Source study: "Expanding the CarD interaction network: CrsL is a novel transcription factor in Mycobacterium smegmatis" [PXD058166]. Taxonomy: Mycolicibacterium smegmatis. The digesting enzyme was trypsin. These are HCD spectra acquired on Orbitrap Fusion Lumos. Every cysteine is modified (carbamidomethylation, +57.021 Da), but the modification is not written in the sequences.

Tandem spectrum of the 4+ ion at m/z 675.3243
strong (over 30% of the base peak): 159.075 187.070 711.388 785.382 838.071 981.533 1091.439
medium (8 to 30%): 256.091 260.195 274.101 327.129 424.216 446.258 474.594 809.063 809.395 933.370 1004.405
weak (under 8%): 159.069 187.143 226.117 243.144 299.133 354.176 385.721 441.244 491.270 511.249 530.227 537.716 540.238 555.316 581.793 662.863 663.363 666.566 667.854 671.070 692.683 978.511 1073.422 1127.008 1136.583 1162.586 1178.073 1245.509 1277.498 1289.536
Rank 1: GESAYDRYYGDPTNKPNPNLGEIK
ID confidence: high, 90%
Competing matches: nothing close
PTMs: none
Calculated mass: 2697.2671 Da
Intensity explained: 75%
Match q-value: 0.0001
Observed mass: 2697.268 Da
Order not fixed by the main ion series: G1-E2, Y5-D6, R7-D11, T13-N14, P16-N17, P18-L20, G21-E22, I23-K24
Annotation: a2 = 159.075; b2 = 187.070; internal-NK = 243.144; b3-H2O = 256.091; y2 = 260.195; b3 = 274.101; b4-H2O = 327.129; y7^2+ = 385.721; internal-PTNK = 441.244; y4 = 446.258; y13^3+ = 474.594; y9^2+ = 491.270; internal-PNLGE = 511.249; y10^2+ = 555.316; y12^2+ = 662.863; y12^2+ iso1 = 663.363; parent-NH3^4+ = 671.070; y18^3+ = 692.683; y13^2+ = 711.388; y20^3+ = 785.382; y21^3+ = 809.063; y21^3+ iso1 = 809.395; y22^3+ = 838.071; y9 = 981.533; b20^2+ = 1127.008; b11 = 1277.498